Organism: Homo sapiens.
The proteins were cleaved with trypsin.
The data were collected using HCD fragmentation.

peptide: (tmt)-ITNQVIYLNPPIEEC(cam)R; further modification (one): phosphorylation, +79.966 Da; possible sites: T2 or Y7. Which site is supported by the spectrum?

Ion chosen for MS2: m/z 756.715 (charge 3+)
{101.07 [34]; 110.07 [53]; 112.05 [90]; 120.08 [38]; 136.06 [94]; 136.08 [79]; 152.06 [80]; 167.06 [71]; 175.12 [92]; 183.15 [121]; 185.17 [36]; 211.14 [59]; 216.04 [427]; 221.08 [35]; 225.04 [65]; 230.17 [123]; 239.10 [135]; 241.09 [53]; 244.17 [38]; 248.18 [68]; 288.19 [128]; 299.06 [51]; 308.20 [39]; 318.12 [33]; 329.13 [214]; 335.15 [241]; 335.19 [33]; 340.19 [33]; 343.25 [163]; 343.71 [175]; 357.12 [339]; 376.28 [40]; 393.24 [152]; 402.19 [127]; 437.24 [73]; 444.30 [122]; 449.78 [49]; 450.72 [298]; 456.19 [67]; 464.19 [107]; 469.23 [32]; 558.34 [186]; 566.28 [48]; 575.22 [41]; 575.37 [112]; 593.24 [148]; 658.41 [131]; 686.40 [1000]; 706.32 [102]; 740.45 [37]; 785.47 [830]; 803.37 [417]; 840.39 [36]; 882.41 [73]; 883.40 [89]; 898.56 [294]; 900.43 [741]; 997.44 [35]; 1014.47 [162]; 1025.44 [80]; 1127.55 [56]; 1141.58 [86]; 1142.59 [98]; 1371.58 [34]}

Looking at b4 at 686.40, b5 at 785.47 and b6 at 898.56, the match is with Y7, not with T2. The modified residue is Y7: (tmt)-ITNQVIY(ph)LNPPIEEC(cam)R.

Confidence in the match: 0.99
Peak assignments: 175.12 -> y1 | 335.15 -> y2 | 464.19 -> y3 | 593.24 -> y4 | 706.32 -> y5 | 803.37 -> y6 | 402.19 -> y6^2+ | 900.43 -> y7 | 450.72 -> y7^2+ | 1014.47 -> y8 | 1127.55 -> y9 | 343.25 -> b1 | 444.30 -> b2 | 558.34 -> b3 | 686.40 -> b4 | 785.47 -> b5 | 898.56 -> b6 | 1141.58 -> b7 | 318.12 -> y2-NH3 | 575.22 -> y4-H2O | 882.41 -> y7-H2O | 883.40 -> y7-NH3 | 997.44 -> y8-NH3 | 658.41 -> a4 | 183.15 -> PI-CO internal | 211.14 -> PI internal | 308.20 -> PPI internal | 329.13 -> IY(ph)-CO internal | 340.19 -> PIE internal | 357.12 -> IY(ph) internal | 437.24 -> PPIE internal | 456.19 -> VIY(ph) internal | 469.23 -> PIEE internal | 566.28 -> PPIEE internal | 101.07 -> Imm-Q | 136.08 -> Imm-Y | 216.04 -> Imm-Y(ph) | 230.17 -> intact tag | 1142.59 -> b7 isotope